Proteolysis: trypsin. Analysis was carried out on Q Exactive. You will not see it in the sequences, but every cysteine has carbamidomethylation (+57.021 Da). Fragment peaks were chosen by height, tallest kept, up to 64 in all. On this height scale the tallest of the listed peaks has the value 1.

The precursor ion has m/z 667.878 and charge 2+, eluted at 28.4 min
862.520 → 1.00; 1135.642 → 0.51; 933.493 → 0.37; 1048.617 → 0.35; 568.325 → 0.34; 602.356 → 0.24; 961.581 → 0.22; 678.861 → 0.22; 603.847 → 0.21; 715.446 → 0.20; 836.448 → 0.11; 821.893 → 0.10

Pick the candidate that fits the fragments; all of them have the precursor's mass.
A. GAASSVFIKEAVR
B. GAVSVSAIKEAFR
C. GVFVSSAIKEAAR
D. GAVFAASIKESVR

(A)
In terms of matched b and y ions, the counts are 8 for A, 1 for B, 0 for C and 1 for D.

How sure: secure, 99%
Peak annotations: y10^2 at 568.325, y5 at 602.356, y11^2 at 603.847, y6 at 715.446, y7 at 862.520, y8 at 961.581, y9 at 1048.617, y10 at 1135.642